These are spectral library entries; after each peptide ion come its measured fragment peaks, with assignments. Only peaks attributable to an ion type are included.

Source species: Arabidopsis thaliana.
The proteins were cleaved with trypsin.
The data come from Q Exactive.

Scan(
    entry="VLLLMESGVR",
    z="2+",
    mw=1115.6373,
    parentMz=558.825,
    mzs=[904.4882, 791.4021, 678.3221, 547.2833, 418.2390, 326.2422, 213.1598, 185.1639, 175.1186],
    intensities=[0.97, 1.00, 0.69, 0.27, 0.11, 0.12, 0.63, 0.58, 0.28],
    ion=["y8", "y7", "y6", "y5", "y4", "b3", "b2", "a2", "y1"]
)
Conf.: very high, 99%

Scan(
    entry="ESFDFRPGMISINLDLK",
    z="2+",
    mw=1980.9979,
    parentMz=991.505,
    mzs=[1835.8949, 1722.8101, 1494.6960, 1380.6537, 1352.6635, 1267.5747, 1249.5679, 1200.6716, 1180.5425, 1152.5482, 1049.4580, 982.4966, 918.4529, 802.4662, 782.3484, 764.3320, 752.4188, 682.3361, 681.8331, 602.3507, 488.3048, 479.1763, 456.2465, 375.2244, 343.1605, 315.1653, 297.1545, 260.1966, 235.1078, 228.1340, 217.0813, 201.1245, 200.1391, 173.1281, 147.1125],
    intensities=[0.19, 1.00, 0.19, 0.22, 0.17, 0.20, 0.10, 0.22, 0.14, 0.11, 0.05, 0.75, 0.05, 0.07, 0.20, 0.04, 0.78, 0.06, 0.04, 0.13, 0.09, 0.04, 0.04, 0.13, 0.08, 0.04, 0.04, 0.56, 0.04, 0.11, 0.04, 0.08, 0.04, 0.05, 0.25],
    ion=["b16", "b15", "b13", "b12", "a12", "b11", "b11-H2O", "y11", "b10", "a10", "b9-H2O", "precursor-H2O 2+", "b16 2+", "y7", "b6", "b6-H2O", "y13 2+", "b12-H2O 2+ M+1", "b12-H2O 2+", "y5", "y4", "b4", "internal-INLD", "y3", "internal-NLD", "internal-SIN", "internal-SIN-H2O", "y2", "internal-SF", "internal-IN", "b2", "internal-IS", "internal-IN-CO", "internal-IS-CO", "y1"]
)
Conf.: very high, 99%

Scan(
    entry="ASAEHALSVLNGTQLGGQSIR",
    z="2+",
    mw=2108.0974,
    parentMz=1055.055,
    mzs=[1613.8867, 1542.8563, 1492.7780, 1429.7712, 1342.7448, 1243.6742, 1226.6466, 1130.5853, 1113.5531, 1093.5603, 1046.5393, 1016.5473, 979.5237, 959.5274, 875.9816, 866.4327, 858.4744, 848.4260, 767.3674, 749.3597, 730.4163, 680.3289, 662.3188, 652.3388, 617.3359, 567.2515, 549.2346, 539.2529, 496.2142, 468.2186, 375.2329, 338.1443, 322.1871, 267.1071, 212.1020, 209.1031, 201.1223, 175.1191],
    intensities=[0.59, 0.73, 0.05, 1.00, 0.33, 0.74, 0.05, 0.53, 0.05, 0.12, 0.91, 0.34, 0.21, 0.08, 0.41, 0.17, 0.16, 0.33, 0.17, 0.17, 0.09, 0.54, 0.04, 0.08, 0.22, 0.60, 0.07, 0.10, 0.32, 0.12, 0.05, 0.05, 0.03, 0.02, 0.03, 0.05, 0.02, 0.12],
    ion=["y16", "y15", "b15", "y14", "y13", "y12", "y12-NH3", "y11", "y11-NH3", "b11", "precursor-NH3 2+", "y10", "b10", "y9", "y17 2+", "b9", "y8", "b9-H2O", "b8", "b8-H2O", "y7", "b7", "b7-H2O", "a7", "y6", "b6", "b6-H2O", "a6", "b5", "a5", "y3", "internal-AEH", "internal-HAL", "internal-EH", "b3-H2O", "internal-HA", "internal-LS", "y1"]
)
Conf.: very high, 99%

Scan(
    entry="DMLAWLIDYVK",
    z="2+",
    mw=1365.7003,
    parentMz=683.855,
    mzs=[1120.6394, 1007.5489, 936.5143, 750.4364, 637.3499, 617.2722, 524.2701, 505.2648, 491.2480, 484.2919, 431.1954, 409.2425, 392.1812, 378.1644, 371.2054, 360.1564, 342.2006, 342.1433, 332.1615, 300.1673, 279.0950, 272.1745, 263.1369, 258.1220, 251.1008, 247.0733, 246.1796, 230.1288, 229.1167, 227.1743, 219.0787, 201.1227, 199.1791, 159.0894, 147.1109],
    intensities=[0.22, 0.82, 0.87, 0.47, 0.31, 0.08, 0.31, 0.06, 0.04, 0.05, 0.15, 0.19, 0.13, 0.04, 0.13, 0.59, 0.08, 0.03, 0.04, 0.08, 0.06, 0.07, 0.03, 0.12, 0.06, 1.00, 0.07, 0.02, 0.05, 0.05, 0.87, 0.07, 0.06, 0.20, 0.15],
    ion=["y9", "y8", "y7", "y6", "y5", "b5", "y4", "internal-LIDY", "internal-IDYV", "internal-LAWL", "b4", "y3", "internal-IDY", "internal-DYV", "internal-LAW", "b3", "internal-LID", "b3-H2O", "a3", "internal-WL", "internal-DY", "internal-WL-CO", "internal-YV", "internal-AW", "internal-DY-CO", "b2", "y2", "internal-AW-CO", "internal-ID", "internal-LI", "a2", "internal-ID-CO", "internal-LI-CO", "W immonium", "y1"]
)
Conf.: very high, 99%

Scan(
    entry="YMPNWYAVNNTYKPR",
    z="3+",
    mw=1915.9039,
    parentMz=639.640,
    mzs=[1411.7054, 1225.6364, 1062.5601, 991.5264, 892.4621, 875.4418, 811.9077, 778.4208, 763.3812, 706.3593, 664.3859, 613.3207, 563.3314, 561.2466, 531.7897, 496.2696, 446.7335, 400.2664, 398.1835, 295.1104, 272.1689, 267.1168, 175.1189, 159.0909],
    intensities=[0.23, 0.51, 1.00, 0.45, 0.74, 0.10, 0.81, 0.26, 0.47, 0.57, 0.10, 0.39, 0.30, 0.14, 0.47, 0.12, 0.11, 0.16, 0.32, 0.14, 0.52, 0.82, 0.33, 0.27],
    ion=["y11", "y10", "y9", "y8", "y7", "y7-NH3", "y13 2+", "y6", "y12 2+", "y11 2+", "y5", "y10 2+", "y4", "internal-PNWY", "y9 2+", "y8 2+", "y7 2+", "y3", "internal-PNW", "b2", "y2", "a2", "y1", "W immonium"]
)
Conf.: very high, 99%